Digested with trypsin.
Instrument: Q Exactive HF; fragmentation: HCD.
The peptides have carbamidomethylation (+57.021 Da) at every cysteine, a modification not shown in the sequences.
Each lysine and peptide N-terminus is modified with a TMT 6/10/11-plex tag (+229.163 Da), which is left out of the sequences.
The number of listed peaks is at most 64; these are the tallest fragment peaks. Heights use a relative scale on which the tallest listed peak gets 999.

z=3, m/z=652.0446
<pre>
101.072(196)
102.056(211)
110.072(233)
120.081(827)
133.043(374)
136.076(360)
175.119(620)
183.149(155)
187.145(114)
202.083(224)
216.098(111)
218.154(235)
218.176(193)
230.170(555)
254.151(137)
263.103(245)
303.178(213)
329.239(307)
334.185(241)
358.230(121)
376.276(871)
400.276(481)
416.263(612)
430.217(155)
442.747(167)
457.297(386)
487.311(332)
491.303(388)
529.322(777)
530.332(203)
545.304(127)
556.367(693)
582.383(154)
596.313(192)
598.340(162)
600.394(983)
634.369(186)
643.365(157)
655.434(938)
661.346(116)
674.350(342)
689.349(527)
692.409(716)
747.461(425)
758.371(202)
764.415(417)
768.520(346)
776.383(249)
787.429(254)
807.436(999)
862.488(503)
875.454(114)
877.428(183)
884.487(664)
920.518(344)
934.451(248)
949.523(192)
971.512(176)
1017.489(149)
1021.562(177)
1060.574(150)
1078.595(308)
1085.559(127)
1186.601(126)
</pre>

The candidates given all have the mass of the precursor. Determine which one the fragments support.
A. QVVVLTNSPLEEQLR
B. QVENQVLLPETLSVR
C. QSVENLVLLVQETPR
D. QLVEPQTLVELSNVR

Choice A, QVVVLTNSPLEEQLR.

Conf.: 0.99
Identified fragments: 655.434 -> b4, 556.367 -> b3, 884.487 -> y7, 175.119 -> y1, 416.263 -> y3, 230.170 -> cleaved tag, 457.297 -> b2, 768.520 -> b5, 674.350 -> y5, 787.429 -> y6, 102.056 -> imm(E), 101.072 -> imm(Q), 971.512 -> y8, 442.747 -> y7^2, 1085.559 -> y9, 545.304 -> y4, 1186.601 -> y10, 358.230 -> b1